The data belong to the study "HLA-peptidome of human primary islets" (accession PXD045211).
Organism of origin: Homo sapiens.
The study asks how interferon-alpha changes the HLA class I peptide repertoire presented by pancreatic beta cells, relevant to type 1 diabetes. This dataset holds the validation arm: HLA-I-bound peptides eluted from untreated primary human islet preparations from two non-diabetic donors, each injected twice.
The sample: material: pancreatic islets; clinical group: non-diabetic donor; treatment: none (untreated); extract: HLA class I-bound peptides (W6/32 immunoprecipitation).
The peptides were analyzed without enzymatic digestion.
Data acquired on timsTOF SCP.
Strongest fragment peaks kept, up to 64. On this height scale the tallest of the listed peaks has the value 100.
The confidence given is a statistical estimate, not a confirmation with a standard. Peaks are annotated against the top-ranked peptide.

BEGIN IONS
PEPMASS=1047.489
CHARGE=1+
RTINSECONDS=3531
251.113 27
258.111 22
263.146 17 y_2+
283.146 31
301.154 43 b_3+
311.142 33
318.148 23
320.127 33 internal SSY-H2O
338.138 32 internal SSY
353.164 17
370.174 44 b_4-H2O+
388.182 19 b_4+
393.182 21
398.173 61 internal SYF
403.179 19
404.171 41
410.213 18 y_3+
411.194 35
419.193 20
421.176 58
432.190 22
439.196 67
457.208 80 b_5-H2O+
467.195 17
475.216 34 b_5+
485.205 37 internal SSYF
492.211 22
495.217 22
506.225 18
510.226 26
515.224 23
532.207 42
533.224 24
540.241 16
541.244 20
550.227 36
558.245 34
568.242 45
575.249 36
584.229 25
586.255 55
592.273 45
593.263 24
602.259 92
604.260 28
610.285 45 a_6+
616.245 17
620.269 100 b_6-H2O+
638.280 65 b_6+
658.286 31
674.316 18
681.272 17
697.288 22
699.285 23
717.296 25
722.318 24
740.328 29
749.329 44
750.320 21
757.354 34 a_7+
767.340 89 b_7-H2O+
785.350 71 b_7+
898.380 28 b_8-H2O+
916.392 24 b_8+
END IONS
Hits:
#1 AQTSSYFML	firm
Monoisotopic mass: 1046.4743 Da; Matched intensity: 39%; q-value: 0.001